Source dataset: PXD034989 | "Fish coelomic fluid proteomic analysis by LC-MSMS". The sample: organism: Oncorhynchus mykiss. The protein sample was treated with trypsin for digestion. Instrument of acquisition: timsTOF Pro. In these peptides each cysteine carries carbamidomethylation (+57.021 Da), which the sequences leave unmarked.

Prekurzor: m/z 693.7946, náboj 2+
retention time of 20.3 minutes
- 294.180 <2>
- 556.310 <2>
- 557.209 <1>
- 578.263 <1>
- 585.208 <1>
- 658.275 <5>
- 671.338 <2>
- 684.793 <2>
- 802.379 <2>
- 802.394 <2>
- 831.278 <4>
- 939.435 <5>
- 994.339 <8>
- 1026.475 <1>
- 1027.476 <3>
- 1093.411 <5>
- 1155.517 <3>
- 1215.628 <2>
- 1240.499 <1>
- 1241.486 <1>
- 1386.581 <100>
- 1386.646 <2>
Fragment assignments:
294.180  y2
556.310  y4
671.338  y5
802.379  y6
939.435  y7
1026.475  y8
1155.517  y9
578.263  y9^2
658.275  y10^2
585.208  b5
831.278  b7
994.339  b8
1093.411  b9
1240.499  b10
557.209  a5
684.793  precursor-18^2
1386.581  precursor
Peptide: ACESHMDYVFK
Est. probability: 0.99
Competing matches: none found
Modified residues: only the fixed ones; Chemical formula: C60H87N15O19S2; Calculated monoisotopic mass: 1385.5744 Da; Mass error: +0.2 ppm; Bond coverage: 10 of 10; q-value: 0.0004; Residues whose order the peaks leave open: none